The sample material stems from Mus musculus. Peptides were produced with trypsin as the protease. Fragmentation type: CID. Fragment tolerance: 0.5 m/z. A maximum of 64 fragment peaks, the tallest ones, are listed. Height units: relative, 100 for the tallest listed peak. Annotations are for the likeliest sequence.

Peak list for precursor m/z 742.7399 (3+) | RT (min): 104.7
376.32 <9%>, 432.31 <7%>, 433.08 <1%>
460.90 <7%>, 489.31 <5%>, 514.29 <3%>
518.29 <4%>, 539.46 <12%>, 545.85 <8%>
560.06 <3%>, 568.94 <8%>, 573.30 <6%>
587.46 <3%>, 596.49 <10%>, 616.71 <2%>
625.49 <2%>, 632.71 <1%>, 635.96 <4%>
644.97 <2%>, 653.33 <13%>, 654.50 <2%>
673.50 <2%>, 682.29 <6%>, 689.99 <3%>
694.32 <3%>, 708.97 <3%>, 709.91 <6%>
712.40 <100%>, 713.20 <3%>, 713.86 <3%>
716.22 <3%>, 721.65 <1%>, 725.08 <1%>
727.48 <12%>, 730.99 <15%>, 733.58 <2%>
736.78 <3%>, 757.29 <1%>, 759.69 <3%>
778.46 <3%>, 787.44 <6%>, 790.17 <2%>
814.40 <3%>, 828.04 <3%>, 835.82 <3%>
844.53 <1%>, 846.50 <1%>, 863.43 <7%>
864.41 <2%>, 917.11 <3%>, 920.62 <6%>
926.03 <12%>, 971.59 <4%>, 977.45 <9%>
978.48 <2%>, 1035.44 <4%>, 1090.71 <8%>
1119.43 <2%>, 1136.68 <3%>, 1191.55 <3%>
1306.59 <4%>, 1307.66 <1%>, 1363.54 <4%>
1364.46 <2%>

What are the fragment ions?
y1: 376.32
y5(2+): 432.31
y6(2+): 460.90
y7(2+): 518.29
y2: 539.46
b8(2+): 545.85
y8(2+): 568.94
b3: 573.30
b9(2+): 596.49
y9(2+): 625.49
y3: 653.33
y3 13C: 654.50
b11(2+): 682.29
b12(2+): 730.99
b13(2+): 787.44
b6: 814.40
y5: 863.43
y5 13C: 864.41
y6: 920.62
b15(2+): 926.03
b7: 977.45
b7 13C: 978.48
y7: 1035.44
b8: 1090.71
y8: 1136.68
b9: 1191.55
b10: 1306.59
b10 13C: 1307.66
b11: 1363.54
b11 13C: 1364.46

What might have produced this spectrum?
[+229.1629]-LTEPSGYLTDGPINYK[+229.1629]
Certainty: 0.99
Runners-up: none close

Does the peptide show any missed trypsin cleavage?
Zero.

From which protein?
Attractin-like protein 1 (Atrnl1, Q6A051), residues 98 to 113.

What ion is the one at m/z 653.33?
That peak, m/z 653.33, is y3: the last 3 residues (NYK), charge 1+.

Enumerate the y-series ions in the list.
y1, y2, y3, y5, y6, y7, y8 and y9.